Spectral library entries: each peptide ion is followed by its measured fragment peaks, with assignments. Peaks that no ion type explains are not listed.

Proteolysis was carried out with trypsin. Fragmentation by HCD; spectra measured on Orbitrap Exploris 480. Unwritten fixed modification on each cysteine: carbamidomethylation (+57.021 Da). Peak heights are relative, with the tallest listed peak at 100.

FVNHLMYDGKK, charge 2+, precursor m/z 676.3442
110.071	35	immonium H
120.081	46	immonium F
129.102	100	y(1)-H2O
130.086	24	y(1)-NH3
147.113	53	y(1)
219.149	61	a(2)
247.144	28	b(2)
332.229	45	y(3)
470.251	23	a(4)
496.254	21	y(8)(2+)
498.246	22	b(4)
544.763	17	y(9)-NH3(2+)
553.276	70	y(9)(2+)
602.811	20	y(10)(2+)
610.319	19	y(5)
611.329	38	b(5)
667.334	40	prec-H2O(2+)
667.830	66	prec-NH3(2+)
741.359	50	y(6)
854.442	58	y(7)
905.436	15	b(7)
991.500	35	y(8)
1020.460	37	b(8)
1077.483	16	b(9)
1105.546	49	y(9)
1205.582	17	b(10)
Probability: 99%